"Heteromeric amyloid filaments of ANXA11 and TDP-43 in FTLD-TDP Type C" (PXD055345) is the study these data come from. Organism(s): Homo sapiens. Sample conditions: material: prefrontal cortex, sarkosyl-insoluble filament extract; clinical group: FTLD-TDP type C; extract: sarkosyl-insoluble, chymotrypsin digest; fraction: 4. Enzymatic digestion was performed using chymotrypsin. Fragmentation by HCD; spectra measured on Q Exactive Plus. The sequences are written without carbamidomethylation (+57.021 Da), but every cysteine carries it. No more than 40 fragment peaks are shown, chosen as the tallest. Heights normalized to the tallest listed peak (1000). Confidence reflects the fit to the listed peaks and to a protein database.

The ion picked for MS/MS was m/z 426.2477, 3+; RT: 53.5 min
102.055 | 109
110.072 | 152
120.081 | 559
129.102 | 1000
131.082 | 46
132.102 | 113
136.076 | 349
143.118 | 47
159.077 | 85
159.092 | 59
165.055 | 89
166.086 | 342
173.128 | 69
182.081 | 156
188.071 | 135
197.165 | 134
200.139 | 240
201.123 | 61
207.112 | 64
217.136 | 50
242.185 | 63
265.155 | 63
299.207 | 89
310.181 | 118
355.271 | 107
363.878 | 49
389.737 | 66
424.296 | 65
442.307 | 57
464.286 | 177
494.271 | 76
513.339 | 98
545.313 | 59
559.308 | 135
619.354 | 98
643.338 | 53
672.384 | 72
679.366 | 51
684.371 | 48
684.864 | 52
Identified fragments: y1 +F at 166.086, y2 +V at 265.155, y4 +AK at 464.286, b2 +KI at 242.185, b3 +L at 355.271, b4 +S at 442.307, b5 +A at 513.339, b4-H2O at 424.296, int. AKV at 299.207, imm E at 102.055, imm F at 120.081
Suggested sequence: KILSANGEAKVF, probability 0.99
Modifications: none | Formula: C58H97N15O17 | Bond coverage: 7 of 11 | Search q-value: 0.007 | Precursor neutral mass: 1275.721 Da | Stretches of unproven order: K1-I2, N6-E8, A9-K10